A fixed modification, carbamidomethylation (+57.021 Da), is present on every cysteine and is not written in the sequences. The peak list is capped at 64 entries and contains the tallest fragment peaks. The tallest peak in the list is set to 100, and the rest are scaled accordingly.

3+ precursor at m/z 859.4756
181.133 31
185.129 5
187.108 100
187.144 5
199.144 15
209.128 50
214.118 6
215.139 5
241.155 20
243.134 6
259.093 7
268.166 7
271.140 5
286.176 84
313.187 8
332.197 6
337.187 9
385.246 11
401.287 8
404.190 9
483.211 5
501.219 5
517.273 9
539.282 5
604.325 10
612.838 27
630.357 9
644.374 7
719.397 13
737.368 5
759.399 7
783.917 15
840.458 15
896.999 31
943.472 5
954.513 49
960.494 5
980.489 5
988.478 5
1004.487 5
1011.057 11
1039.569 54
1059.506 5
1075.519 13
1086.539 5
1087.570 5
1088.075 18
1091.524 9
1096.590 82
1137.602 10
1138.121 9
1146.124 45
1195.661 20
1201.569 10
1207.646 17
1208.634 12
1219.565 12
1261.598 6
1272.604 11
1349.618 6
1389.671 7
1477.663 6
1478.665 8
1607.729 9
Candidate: SVVVNGIDLLENVPPRTENELLR (99%)
Elemental formula: C112H190N32O37; Precursor mass error: +3.1 ppm; Explained intensity: 67%; From protein: Coronin-2B (Coro2b, Q8BH44); Protein positions: 418-440; Organism: Mus musculus; Measured neutral mass: 2575.405 Da; Order not shown by the fragments: S1-V2, N12-V13, P14-E18, N19-E20, L21-R23
Identified fragments: b2 (187.11); internal-VV (199.14); internal-VN (214.12); internal-LE-CO (215.14); internal-LE (243.13); b3-H2O (268.17); internal-VNG (271.14); b3 (286.18); internal-VVN (313.19); b4 (385.25); y3 (401.29); b6-NH3 (539.28); y10-NH3++ (604.33); y10++ (612.84); y5 (644.37); y12++ (719.40); y13++ (783.92); y14++ (840.46); y15++ (897.00); y16++ (954.51); y17++ (1011.06); y18++ (1039.57); y19-NH3++ (1088.08); y19++ (1096.59); y20-NH3++ (1137.60); y20++ (1146.12); y21++ (1195.66); y10-NH3 (1207.65)

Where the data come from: The material is from Mus musculus. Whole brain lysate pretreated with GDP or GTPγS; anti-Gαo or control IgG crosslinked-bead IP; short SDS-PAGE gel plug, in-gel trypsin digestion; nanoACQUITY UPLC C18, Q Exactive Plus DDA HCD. Experimental condition: material: whole brain lysate immunoprecipitate; treatment: control IgG IP; extract: gel plug in-gel tryptic digest. The peptides come from proteins digested with trypsin. Source instrument: Q Exactive Plus.